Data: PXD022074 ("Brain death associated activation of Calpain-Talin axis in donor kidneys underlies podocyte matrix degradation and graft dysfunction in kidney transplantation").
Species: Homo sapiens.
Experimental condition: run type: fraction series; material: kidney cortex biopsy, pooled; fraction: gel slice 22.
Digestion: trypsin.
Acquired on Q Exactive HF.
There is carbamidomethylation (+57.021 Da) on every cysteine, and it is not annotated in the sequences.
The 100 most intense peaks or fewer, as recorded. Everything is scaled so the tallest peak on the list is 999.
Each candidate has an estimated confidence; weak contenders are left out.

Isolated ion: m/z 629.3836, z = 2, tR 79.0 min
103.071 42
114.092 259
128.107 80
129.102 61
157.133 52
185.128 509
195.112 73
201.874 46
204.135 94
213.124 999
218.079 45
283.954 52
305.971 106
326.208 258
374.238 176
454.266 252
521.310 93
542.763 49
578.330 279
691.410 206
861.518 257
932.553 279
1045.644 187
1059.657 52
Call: [Acetyl]-VALAGLLGFGLGK - 0.85
Formula: C60H100N14O15 | Theoretical neutral mass: 1256.7493 Da | Mass error: +2.7 ppm | Bond coverage: 9 of 12 | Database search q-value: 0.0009 | From protein: OCIA domain-containing protein 2 (OCIAD2, Q56VL3) | Taxon: Homo sapiens | Observed mass: 1256.753 Da | Order not shown by the fragments: V1-A2, G10-L11, G12-K13
Peak identities: 114.092 a1+, 129.102 y1-H2O+, 185.128 a2+, 195.112 b2-H2O+, 204.135 y2+, 213.124 b2+, 326.208 b3+, 374.238 y4+, 454.266 b5+, 521.310 y5+, 578.330 y6+, 691.410 y7+, 861.518 y9+, 932.553 y10+, 1045.644 y11+